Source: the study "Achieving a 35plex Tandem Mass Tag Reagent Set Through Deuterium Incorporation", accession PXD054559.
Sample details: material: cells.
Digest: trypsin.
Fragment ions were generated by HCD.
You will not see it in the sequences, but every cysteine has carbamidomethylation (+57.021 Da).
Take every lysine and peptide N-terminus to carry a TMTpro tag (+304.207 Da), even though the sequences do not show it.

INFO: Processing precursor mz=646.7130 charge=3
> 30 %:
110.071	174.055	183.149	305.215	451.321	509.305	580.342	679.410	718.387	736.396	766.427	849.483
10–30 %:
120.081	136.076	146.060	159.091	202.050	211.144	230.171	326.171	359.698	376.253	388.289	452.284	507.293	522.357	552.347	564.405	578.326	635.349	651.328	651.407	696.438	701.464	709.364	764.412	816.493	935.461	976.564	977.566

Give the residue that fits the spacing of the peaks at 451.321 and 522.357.
The gap amounts to 71.036; the matching residue is alanine (A) at residue mass 71.037.

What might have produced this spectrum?
AMQTLIPIDEAK
Assignment confidence: 99%
Other contenders: none

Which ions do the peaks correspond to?
451.321	y(1)
522.357	y(2)
766.427	y(4)
976.564	y(6)
376.253	b(1)
507.293	b(2)
635.349	b(3)
736.396	b(4)
849.483	b(5)
718.387	b(4)-H2O
326.171	internal-PID
305.215	cleaved tag
977.566	y(6) isotope

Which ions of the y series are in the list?
y1, y2, y4 and y6.

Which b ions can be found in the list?
b1, b2, b3, b4 and b5.